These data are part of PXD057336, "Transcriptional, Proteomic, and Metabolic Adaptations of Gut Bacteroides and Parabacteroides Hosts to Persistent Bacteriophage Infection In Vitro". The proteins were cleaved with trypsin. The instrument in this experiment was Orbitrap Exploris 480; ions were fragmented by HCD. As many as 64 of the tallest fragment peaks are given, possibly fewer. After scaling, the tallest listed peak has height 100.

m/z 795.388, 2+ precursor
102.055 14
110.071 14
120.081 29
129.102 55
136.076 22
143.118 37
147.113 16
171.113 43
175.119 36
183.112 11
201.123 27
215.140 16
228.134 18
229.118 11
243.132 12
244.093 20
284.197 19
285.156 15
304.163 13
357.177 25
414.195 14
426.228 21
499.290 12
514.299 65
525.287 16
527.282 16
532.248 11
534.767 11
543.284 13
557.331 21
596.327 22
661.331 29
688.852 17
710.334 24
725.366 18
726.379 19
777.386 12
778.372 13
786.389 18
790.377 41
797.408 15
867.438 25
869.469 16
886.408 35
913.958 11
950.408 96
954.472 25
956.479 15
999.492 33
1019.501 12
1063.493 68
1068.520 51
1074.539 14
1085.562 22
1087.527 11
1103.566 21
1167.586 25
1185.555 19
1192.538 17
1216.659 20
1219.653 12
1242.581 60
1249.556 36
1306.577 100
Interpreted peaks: y11 1306.577; y7 950.408; y8 1063.493; y4 514.299; y11-CH4SO 1242.581; b2 171.113; y6 790.377; a2 143.118; y10 1249.556; y1 175.119; y7-CH4SO 886.408; y8-CH4SO 999.492; y5 661.331; internal IGGE 357.177; y12++ 710.334; internal GGE 244.093; y6-CH4SO 726.379; b3 284.197; y10-CH4SO 1185.555; internal IGG 228.134; prec-H2O++ 786.389; y9 1192.538; b6 527.282; internal EL-CO 215.140; imm E 102.055; y2 304.163; a6 499.290; internal EL 243.132; y8++ 532.248
Possible sequences: {"GLIGGELC(+57.02)EM(+15.99)PLER": "99%"}
PTMs: carbamidomethylation on C8 and oxidation on M10
Chemical formula: C66H112N18O23S2
Calculated mass: 1588.7589 Da
Intensity explained: 59%
Cleavages seen: 11 of 13
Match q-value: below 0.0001
Source protein: ATP synthase subunit alpha (atpA, A0A6N2U709)
Location: 121-134
Taxon: Bacteroides intestinalis
Stretches of unproven order: G1-L2, P11-L12